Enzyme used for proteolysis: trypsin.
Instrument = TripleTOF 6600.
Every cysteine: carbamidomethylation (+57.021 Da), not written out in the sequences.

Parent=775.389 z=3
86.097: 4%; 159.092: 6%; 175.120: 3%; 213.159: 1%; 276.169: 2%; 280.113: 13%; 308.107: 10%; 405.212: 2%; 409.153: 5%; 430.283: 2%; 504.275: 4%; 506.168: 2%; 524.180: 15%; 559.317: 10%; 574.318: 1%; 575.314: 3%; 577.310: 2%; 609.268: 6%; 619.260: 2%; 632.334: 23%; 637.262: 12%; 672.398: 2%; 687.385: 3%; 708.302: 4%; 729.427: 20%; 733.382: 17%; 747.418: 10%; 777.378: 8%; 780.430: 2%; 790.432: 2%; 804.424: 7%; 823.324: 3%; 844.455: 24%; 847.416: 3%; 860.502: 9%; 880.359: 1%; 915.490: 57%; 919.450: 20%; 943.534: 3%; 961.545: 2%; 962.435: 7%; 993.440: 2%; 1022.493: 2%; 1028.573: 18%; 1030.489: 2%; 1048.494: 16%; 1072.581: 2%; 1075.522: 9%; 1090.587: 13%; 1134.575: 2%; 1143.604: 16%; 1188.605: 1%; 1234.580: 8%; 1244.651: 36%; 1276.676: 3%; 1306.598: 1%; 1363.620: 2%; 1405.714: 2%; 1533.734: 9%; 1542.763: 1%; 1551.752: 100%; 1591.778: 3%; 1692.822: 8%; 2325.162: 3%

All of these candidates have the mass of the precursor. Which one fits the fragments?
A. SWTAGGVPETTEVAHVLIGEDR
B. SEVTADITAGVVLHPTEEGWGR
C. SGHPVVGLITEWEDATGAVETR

The answer is C, SGHPVVGLITEWEDATGAVETR. A count of matched b and y ions gives 2 for A, 3 for B and 22 for C.

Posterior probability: 0.99
Explained peaks:
ion	m/z
imm L/I	86.097
imm W	159.092
y1	175.120
y2	276.169
y3	405.212
y4	504.275
y5	575.314
b6	577.310
y11-NH3++	609.268
y6	632.334
y7	733.382
b8	747.418
y8	804.424
b9	860.502
y9	919.450
b10-H2O	943.534
b10	961.545
y10-H2O	1030.489
y10	1048.494
b11-H2O	1072.581
b21++	1075.522
b11	1090.587
y11	1234.580
b12	1276.676
y12	1363.620
b13	1405.714
b15	1591.778
b16	1692.822
Another precursor seems to contribute: CFTDIADGIEALAR (2+), giving b2 308.107, b3 409.153, b4 524.180, b5 637.262, b6 708.302, y7 729.427, y8 844.455, b8 880.359, y9 915.490, b9 993.440, y10 1028.573, y11 1143.604, y12 1244.651, b12 1306.598